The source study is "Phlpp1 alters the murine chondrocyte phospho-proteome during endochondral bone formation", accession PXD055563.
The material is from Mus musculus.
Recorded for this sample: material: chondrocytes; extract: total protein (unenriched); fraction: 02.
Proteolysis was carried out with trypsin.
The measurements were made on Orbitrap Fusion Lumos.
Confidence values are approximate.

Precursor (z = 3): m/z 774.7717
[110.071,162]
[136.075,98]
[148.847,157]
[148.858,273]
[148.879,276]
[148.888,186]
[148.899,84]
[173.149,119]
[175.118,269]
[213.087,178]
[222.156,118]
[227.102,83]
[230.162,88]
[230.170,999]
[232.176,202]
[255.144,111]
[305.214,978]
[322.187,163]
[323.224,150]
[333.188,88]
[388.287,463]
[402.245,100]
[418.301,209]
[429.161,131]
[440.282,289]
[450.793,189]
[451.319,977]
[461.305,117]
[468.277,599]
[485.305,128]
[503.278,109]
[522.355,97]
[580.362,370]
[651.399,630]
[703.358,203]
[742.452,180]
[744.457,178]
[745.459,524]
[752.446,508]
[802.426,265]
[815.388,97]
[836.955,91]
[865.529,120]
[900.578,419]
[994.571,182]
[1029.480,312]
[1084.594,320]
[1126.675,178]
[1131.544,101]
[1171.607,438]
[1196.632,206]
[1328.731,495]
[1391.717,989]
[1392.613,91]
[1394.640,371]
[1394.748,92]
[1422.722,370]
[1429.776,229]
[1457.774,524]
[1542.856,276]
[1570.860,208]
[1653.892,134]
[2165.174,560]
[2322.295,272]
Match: [TMTpro]-YK[TMTpro]PESDELTAEK[TMTpro]
Certainty: 99%
Modifications: a TMTpro tag on the N-terminus, a TMTpro tag on K2 and a TMTpro tag on K12; Intensity explained: 47%; Protein's organism: Mus musculus
Annotated peaks: y1 at 451.319, y2 at 580.362, y3 at 651.399, y4 at 752.446, y5 at 865.529, y6 at 994.571, y8 at 1196.632, y10 at 1422.722, b1 at 468.277, b2 at 900.578, b2²⁺ at 450.793, b4 at 1126.675, b6 at 1328.731, b7 at 1457.774, b8 at 1570.860, y10-NH3²⁺ at 703.358, b9-H2O at 1653.892, a1 at 440.282, a7 at 1429.776, a8 at 1542.856, p at 2322.295, internal PESD at 429.161, Imm-Y at 136.075, whole tag at 305.214